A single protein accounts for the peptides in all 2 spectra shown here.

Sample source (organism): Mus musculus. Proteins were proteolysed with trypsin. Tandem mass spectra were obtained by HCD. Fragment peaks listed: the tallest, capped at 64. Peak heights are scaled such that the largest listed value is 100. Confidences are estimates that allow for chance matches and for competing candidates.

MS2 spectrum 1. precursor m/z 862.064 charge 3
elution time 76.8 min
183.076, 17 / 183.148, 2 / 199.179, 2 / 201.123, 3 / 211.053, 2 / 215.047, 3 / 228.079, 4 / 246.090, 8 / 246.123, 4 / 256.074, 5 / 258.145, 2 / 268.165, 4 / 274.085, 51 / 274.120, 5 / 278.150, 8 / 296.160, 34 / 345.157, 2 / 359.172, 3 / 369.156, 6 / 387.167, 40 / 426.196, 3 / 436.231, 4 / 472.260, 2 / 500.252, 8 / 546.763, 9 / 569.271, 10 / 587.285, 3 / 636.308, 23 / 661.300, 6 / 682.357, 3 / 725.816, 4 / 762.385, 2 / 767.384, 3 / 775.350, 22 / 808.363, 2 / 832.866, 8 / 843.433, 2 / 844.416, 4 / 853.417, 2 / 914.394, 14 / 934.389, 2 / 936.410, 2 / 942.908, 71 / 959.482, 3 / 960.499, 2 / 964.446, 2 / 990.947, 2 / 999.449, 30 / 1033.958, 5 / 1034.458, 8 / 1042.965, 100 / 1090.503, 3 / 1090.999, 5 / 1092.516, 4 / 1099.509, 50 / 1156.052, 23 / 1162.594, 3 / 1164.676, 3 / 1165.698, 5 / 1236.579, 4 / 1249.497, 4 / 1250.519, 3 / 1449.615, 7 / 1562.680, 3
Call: (+42.01)-AC(+57.02)LISLGYDVENDRQGDAEFNR - fairly confident, 90%
Interpreted peaks: 436.231 is y(3), 636.308 is y(5), 808.363 is y(7), 936.410 is y(8), 1092.516 is y(9), 546.763 is y(9)^2, 661.300 is y(11)^2, 725.816 is y(12)^2, 775.350 is y(13)^2, 832.866 is y(14)^2, 914.394 is y(15)^2, 942.908 is y(16)^2, 999.449 is y(17)^2, 1042.965 is y(18)^2, 1099.509 is y(19)^2, 1156.052 is y(20)^2, 274.085 is b(2), 387.167 is b(3), 500.252 is b(4), 587.285 is b(5), 934.389 is y(16)-NH3^2, 990.947 is y(17)-NH3^2, 1033.958 is y(18)-H2O^2, 1034.458 is y(18)-NH3^2, 1090.503 is y(19)-H2O^2, 1090.999 is y(19)-NH3^2, 256.074 is b(2)-H2O, 369.156 is b(3)-H2O, 569.271 is b(5)-H2O, 682.357 is b(6)-H2O, 246.090 is a(2), 359.172 is a(3), 472.260 is a(4), 201.123 is IS internal, 258.145 is SLG internal, 274.120 is C(+57.02)L internal

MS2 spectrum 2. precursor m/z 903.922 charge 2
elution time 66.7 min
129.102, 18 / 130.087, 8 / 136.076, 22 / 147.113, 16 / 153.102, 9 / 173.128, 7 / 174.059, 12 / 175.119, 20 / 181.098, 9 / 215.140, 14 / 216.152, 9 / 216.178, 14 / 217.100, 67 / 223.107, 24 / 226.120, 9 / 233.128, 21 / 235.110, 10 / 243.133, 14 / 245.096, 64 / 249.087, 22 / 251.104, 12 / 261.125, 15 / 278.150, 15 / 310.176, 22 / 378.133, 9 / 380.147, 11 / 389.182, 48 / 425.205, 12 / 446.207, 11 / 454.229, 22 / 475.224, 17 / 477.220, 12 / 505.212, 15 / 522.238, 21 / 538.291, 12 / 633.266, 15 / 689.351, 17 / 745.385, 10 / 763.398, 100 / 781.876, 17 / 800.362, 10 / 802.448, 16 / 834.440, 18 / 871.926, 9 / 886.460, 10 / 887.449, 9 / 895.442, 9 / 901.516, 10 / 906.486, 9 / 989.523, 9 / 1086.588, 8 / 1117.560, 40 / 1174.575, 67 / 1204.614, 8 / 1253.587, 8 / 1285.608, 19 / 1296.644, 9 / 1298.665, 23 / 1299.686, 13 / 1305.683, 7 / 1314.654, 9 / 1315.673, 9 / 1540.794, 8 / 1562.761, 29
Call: (+26.02)-M(+15.99)APYQGPDAAPGALDYK - fairly confident, 90%
Interpreted peaks: 147.113 is y(1), 310.176 is y(2), 425.205 is y(3), 538.291 is y(4), 763.398 is y(7), 834.440 is y(8), 1117.560 is y(11), 1174.575 is y(12), 1562.761 is y(15), 781.876 is y(15)^2, 174.059 is b(1), 245.096 is b(2), 505.212 is b(4), 633.266 is b(5), 129.102 is y(1)-H2O, 130.087 is y(1)-NH3, 745.385 is y(7)-H2O, 887.449 is y(9)-H2O, 1285.608 is y(13)-NH3, 181.098 is b(2)-CH4SO, 278.150 is b(3)-CH4SO, 217.100 is a(2), 477.220 is a(4), 871.926 is precursor-CH4SO^2, 226.120 is APG internal, 233.128 is PY-CO internal, 261.125 is PY internal, 389.182 is PYQ internal, 446.207 is PYQG internal, 454.229 is PGALD internal, 136.076 is Imm-Y

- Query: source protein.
  Alpha-actinin-4 (Actn4, P57780).

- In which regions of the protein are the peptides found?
  ACLISLGYDVENDRQGDAEFNR (793-814), MAPYQGPDAAPGALDYK (884-900).

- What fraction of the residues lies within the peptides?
  The sequence coverage is 39 of 912 residues, equal to 4%.